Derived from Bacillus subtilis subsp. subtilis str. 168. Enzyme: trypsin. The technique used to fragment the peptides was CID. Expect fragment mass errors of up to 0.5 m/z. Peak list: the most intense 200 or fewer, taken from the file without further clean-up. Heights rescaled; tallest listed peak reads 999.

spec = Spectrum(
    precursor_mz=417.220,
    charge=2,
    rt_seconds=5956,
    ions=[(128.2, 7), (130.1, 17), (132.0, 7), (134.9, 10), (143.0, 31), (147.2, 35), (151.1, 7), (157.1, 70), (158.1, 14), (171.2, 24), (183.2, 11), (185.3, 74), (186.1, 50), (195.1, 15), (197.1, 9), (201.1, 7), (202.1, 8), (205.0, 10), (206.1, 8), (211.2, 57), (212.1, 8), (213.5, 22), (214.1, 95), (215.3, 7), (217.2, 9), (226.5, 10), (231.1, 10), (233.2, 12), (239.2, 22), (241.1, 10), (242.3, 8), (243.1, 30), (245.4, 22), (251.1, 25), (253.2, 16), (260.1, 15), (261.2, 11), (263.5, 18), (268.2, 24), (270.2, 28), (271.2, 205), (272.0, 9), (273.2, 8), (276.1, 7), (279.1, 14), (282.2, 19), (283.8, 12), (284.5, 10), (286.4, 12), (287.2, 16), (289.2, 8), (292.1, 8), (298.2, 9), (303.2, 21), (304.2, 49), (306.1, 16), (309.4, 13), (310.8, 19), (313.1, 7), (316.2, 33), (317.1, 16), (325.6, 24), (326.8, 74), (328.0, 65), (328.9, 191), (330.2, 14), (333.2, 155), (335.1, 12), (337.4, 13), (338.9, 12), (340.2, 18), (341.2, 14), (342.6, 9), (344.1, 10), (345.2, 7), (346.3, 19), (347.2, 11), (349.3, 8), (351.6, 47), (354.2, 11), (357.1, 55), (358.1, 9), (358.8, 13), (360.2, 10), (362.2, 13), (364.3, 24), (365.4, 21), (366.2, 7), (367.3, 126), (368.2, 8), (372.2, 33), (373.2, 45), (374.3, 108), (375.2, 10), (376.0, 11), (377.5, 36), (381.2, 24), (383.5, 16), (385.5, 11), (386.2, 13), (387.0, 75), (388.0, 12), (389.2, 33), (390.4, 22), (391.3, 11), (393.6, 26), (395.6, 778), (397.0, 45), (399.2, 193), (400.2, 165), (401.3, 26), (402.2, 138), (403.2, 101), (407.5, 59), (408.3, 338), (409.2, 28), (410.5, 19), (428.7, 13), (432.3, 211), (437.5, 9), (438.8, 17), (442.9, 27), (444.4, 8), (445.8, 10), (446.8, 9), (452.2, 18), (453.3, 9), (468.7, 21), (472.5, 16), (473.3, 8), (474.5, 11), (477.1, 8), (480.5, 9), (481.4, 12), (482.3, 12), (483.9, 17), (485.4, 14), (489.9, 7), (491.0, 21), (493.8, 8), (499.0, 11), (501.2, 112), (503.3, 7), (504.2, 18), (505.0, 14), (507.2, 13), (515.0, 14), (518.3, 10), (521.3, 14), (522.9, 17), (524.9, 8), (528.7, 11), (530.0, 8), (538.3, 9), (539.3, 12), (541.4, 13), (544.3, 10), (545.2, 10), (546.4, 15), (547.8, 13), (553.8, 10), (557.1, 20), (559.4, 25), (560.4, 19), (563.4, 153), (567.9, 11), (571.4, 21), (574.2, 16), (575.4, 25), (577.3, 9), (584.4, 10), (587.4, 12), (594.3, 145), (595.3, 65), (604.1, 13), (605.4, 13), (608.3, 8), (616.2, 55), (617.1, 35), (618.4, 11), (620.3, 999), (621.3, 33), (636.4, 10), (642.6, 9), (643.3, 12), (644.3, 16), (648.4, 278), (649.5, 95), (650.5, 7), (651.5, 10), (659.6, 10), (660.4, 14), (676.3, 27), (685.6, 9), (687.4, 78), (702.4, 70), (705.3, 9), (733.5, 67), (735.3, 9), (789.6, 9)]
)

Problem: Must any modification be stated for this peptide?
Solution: Yes, record carbamylation on the N-terminus.

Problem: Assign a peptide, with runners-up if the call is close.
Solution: {"[Carbamyl]-GIGMVWK": 0.90}

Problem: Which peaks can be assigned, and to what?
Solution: 147.2 is y1 | 333.2 is y2 | 432.3 is y3 | 563.4 is y4 | 620.3 is y5 | 733.5 is y6 | 367.3 is y6^2 | 214.1 is b2 | 271.2 is b3 | 402.2 is b4 | 501.2 is b5 | 687.4 is b6 | 316.2 is y2-NH3 | 243.1 is a3 | 408.3 is prec-H2O^2 | 621.3 is y5 iso1

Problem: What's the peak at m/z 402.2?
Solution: m/z 402.2 is due to b4, that is, the first 4 residues (GIGM), charge 1+.

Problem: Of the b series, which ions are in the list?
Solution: b2, b3, b4, b5 and b6.